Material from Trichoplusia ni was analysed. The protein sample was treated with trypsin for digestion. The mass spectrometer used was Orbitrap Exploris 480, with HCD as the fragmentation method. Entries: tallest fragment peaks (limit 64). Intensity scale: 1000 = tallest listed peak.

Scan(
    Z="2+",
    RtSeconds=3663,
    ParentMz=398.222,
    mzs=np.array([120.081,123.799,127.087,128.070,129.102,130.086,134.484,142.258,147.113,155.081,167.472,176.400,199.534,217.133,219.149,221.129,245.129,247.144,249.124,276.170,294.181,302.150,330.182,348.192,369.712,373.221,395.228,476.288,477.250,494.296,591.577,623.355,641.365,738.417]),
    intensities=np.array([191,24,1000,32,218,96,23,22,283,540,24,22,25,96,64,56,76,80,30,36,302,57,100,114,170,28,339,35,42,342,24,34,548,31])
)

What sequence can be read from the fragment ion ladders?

A precursor at m/z 398.222 with charge 2+ means a neutral mass of 794.429 Da.

y series read C-terminus first; origin at water plus a proton (19.018):
y1 147.113: +128.095 = K
y2 294.181: +147.068 = F
y3 395.228: +101.047 = T
y4 494.296: +99.068 = V
y5 641.365: +147.069 = F
y6 738.417: +97.052 = P
The gap from the last y ion to the whole peptide (MH+) is 57.02, which corresponds to G

b series, N-terminal end first, starting from the mass of a proton (1.007):
b2 155.081: +154.074 = a gap that fits G + P (order open)
b3 302.150: +147.069 = F

This spectrum was matched to GPFVTFK, which has a computed mass of 794.433 Da.

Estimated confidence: near certain
Fragment assignments: 147.113 -> y1, 294.181 -> y2, 395.228 -> y3, 494.296 -> y4, 641.365 -> y5, 738.417 -> y6, 369.712 -> y6(2+), 155.081 -> b2, 302.150 -> b3, 129.102 -> y1-H2O, 130.086 -> y1-NH3, 276.170 -> y2-H2O, 476.288 -> y4-H2O, 623.355 -> y5-H2O, 127.087 -> a2, 217.133 -> internal PF-CO, 219.149 -> internal FV-CO, 221.129 -> internal TF-CO, 245.129 -> internal PF, 247.144 -> internal FV, 249.124 -> internal TF, 330.182 -> internal FVT-H2O, 348.192 -> internal FVT, 120.081 -> immonium F